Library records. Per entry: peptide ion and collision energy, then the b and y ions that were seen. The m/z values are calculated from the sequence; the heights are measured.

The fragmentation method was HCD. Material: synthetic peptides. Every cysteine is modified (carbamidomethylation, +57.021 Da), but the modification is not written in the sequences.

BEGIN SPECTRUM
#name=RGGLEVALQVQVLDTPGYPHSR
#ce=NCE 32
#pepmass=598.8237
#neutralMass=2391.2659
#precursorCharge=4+
m/z  Intensität  Zuordnung
175.119  40  y1+
200.109  10  y3++
248.635  50  y4++
262.151  50  y2+
306.677  50  b6++
330.167  60  y5++
342.195  230  b7++
384.235  30  b4+
398.737  160  b8++
407.204  410  y7++
457.728  170  y8++
462.767  50  b9++
496.263  609  y4+
512.301  70  b10++
513.278  270  b5+
515.241  20  y9++
571.783  90  y10++
612.346  410  b6+
621.317  60  y11++
625.864  20  b12++
659.326  80  y5+
683.383  999  b7+
716.347  150  y6+
734.881  20  y13++
796.468  330  b8+
813.400  759  y7+
914.448  250  y8+
924.526  500  b9+
1023.595  100  b10+
1029.475  250  y9+
1142.559  190  y10+
1151.653  40  b11+
1241.627  70  y11+
1369.686  20  y12+
END SPECTRUM

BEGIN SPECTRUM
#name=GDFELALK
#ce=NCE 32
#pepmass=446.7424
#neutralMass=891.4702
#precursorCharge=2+
m/z  Intensität  Zuordnung
147.113  549  y1+
173.056  390  b2+
260.197  579  y2+
320.124  80  b3+
331.234  539  y3+
360.718  120  y6++
444.318  999  y4+
449.167  30  b4+
573.361  849  y5+
720.429  579  y6+
END SPECTRUM

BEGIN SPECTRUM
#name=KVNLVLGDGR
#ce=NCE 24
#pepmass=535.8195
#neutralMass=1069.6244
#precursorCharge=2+
m/z  Intensität  Zuordnung
175.119  41  y1+
228.171  184  b2+
232.140  785  y2+
342.214  51  b3+
347.167  41  y3+
404.189  438  y4+
455.298  153  b4+
471.772  31  y9++
517.273  785  y5+
554.366  377  b5+
616.341  571  y6+
667.450  245  b6+
724.472  20  b7+
729.425  204  y7+
839.499  510  b8+
843.468  999  y8+
942.537  560  y9+
END SPECTRUM

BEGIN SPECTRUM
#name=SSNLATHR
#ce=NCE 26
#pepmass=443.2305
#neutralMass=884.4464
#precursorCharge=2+
m/z  Intensität  Zuordnung
175.071  140  b2+
175.119  140  y1+
289.114  210  b3+
299.177  40  y5++
312.178  90  y2+
356.198  240  y6++
399.714  170  y7++
402.198  100  b4+
413.226  420  y3+
473.235  30  b5+
484.263  999  y4+
597.347  360  y5+
711.390  350  y6+
798.422  30  y7+
END SPECTRUM